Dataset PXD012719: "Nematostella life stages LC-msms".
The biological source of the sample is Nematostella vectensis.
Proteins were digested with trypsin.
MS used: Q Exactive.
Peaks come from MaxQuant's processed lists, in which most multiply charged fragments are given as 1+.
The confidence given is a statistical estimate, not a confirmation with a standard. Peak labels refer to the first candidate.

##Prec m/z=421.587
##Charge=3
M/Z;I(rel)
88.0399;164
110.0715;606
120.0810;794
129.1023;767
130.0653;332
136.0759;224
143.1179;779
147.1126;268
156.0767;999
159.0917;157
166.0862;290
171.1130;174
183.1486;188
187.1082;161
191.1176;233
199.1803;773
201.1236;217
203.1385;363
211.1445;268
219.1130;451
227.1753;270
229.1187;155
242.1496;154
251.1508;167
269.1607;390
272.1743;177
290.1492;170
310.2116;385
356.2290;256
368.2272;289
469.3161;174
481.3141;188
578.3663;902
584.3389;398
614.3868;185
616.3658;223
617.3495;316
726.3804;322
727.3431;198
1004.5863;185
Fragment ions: 156.0767 -> y1 | 269.1607 -> y2 | 368.2272 -> y3 | 481.3141 -> y4 | 578.3663 -> y5 | 356.2290 -> b4 | 469.3161 -> b5 | 584.3389 -> b6 | 251.1508 -> y2-H2O | 120.0810 -> b3-H2O^2 | 310.2116 -> PLV internal | 88.0399 -> immonium D | 110.0715 -> immonium H
Proposed peptide: KAGVIDTPLVIH
Estimated confidence: 0.99
Theoretical neutral mass: 1261.7394 Da; Bonds covered: 8 of 11; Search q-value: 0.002; Taxon: Nematostella vectensis; Neutral mass: 1261.739 Da; Stretches of unproven order: K1-V4